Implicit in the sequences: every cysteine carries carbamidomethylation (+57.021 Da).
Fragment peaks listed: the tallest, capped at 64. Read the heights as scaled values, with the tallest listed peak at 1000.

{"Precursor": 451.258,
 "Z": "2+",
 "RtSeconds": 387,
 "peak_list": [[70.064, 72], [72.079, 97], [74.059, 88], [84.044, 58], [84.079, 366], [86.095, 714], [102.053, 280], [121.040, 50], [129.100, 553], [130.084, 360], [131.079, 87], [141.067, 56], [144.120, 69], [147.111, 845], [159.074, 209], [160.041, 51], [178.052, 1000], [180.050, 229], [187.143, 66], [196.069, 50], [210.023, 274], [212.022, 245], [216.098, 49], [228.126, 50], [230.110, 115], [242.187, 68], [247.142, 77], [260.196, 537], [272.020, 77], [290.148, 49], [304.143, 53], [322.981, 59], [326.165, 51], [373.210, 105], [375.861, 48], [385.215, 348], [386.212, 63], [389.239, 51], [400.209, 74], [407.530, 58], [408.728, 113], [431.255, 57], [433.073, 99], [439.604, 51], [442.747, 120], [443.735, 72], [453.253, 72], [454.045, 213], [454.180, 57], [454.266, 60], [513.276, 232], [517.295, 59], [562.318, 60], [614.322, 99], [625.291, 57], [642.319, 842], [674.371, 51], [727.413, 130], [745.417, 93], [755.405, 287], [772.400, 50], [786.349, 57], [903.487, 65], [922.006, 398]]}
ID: RVEQEIK, 55%
Neutral mass: 900.501 Da
Assignments: 147.111 y1, 260.196 y2, 389.239 y3, 517.295 y4, 745.417 y6, 373.210 y6²⁺, 385.215 b3, 513.276 b4, 642.319 b5, 755.405 b6, 130.084 y1-NH3, 242.187 y2-H2O, 727.413 y6-H2O, 625.291 b5-NH3, 614.322 a5, 442.747 parent-NH3²⁺, 72.079 Imm-V, 84.044 Imm-E-H2O, 84.079 Imm-K-NH3, 86.095 Imm-L/I, 102.053 Imm-E

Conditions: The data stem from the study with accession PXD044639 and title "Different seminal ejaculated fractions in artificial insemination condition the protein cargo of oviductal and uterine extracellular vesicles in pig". Derived from Sus scrofa domesticus. Experimental condition: strain: Large White x Landrace crossbred sows; time: day 6 after onset of estrus or insemination; method: Agilent 6550 Q-TOF, reversed-phase C18, positive ESI, auto MS/MS. Digestion protease: trypsin. Dissociation method: CID.